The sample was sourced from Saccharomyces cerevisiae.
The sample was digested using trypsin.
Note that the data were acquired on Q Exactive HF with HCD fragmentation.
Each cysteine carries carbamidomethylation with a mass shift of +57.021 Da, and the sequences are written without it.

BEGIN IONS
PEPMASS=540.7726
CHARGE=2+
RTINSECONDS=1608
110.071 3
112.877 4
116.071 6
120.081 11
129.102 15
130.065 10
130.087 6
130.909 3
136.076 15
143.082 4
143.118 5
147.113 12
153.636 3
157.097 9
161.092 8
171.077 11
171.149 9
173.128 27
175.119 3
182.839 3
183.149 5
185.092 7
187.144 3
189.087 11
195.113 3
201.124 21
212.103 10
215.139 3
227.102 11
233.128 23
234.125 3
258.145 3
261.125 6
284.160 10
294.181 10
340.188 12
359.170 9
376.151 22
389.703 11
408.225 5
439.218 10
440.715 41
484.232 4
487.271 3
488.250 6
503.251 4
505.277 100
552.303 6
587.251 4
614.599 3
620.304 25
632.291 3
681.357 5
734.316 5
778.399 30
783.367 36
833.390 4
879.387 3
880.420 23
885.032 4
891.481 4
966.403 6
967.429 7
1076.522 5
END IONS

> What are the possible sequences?
ISPYDPNFK - secure

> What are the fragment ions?
120.081 -> Imm-F, 129.102 -> y1-H2O, 130.087 -> y1-NH3, 136.076 -> Imm-Y, 147.113 -> y1, 157.097 -> internal SP-CO, 173.128 -> a2, 185.092 -> internal SP, 201.124 -> b2, 212.103 -> internal PN, 233.128 -> internal PY-CO, 261.125 -> internal PY, 294.181 -> y2, 359.170 -> internal PNF, 376.151 -> internal PYD, 408.225 -> y3, 440.715 -> y7²⁺, 484.232 -> y8²⁺, 488.250 -> y4-NH3, 505.277 -> y4, 587.251 -> internal PYDPN, 620.304 -> y5, 734.316 -> internal PYDPNF, 783.367 -> y6, 880.420 -> y7